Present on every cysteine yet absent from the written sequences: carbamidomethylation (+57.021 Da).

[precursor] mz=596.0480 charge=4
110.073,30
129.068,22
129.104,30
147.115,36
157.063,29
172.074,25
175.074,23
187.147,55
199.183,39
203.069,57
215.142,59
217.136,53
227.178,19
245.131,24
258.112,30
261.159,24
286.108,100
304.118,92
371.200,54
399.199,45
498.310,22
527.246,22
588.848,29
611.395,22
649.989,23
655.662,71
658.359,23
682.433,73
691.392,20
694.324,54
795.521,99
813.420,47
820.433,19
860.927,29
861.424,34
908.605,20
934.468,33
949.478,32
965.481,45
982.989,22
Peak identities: y1 at 147.115, y7 at 813.420, y15++ at 860.927, y16++ at 934.468, y17++ at 982.989, y17+++ at 655.662, b2 at 203.069, b3 at 304.118, y1-H2O at 129.104, b3-H2O at 286.108, a2 at 175.074, H immonium at 110.073, y15++ 13C at 861.424
Possible sequences:
* SDTIPFNEIHNSNVSLEHEAK [90%]
PTMs: none; Chemical formula: C102H157N29O37; Precursor error: +14.0 ppm; Share of listed intensity explained: 38%; Cleavages seen: 7 of 20; From protein: Fe-S cluster assembly protein SufB (sufB, A0AAW9K441); Organism: Carnobacterium maltaromaticum; Observed mass: 2380.163 Da

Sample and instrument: Sample conditions: material: bacterial cells; medium: meat simulation medium; time: exponential growth phase. Protease for the digest: trypsin. MS instrument: Q Exactive HF-X | fragmentation: HCD.